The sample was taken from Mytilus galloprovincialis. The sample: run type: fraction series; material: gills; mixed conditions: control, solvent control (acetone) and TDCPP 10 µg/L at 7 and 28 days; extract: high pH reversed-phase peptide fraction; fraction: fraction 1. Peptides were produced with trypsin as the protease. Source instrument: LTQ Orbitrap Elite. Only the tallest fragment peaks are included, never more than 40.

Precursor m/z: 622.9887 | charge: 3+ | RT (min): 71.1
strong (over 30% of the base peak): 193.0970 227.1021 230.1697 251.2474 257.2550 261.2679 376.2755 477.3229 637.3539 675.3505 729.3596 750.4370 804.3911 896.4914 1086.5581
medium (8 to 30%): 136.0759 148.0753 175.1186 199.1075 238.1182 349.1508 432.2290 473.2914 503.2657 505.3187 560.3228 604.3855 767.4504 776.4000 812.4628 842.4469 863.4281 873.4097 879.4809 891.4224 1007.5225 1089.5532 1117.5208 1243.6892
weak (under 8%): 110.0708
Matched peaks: 637.35 (y3), 376.28 (y1), 675.35 (b4), 230.17 (tag ion), 804.39 (b5), 750.44 (y4), 477.32 (y2), 891.42 (b6), 863.43 (a6), 879.48 (y5), 473.29 (b2), 873.41 (b6-H2O), 776.40 (a5), 1117.52 (b8), 560.32 (b3)
Peptide call: DK[+229.1629]SDESPEIC[+57.0215]TK[+229.1629] (high, 99%)
Calculated mass: 1865.9446 Da
Mass error: -0.2 ppm
Cleavages seen: 10 of 11
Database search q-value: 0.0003
Precursor neutral mass: 1865.944 Da
Order taken from the database: D1-K2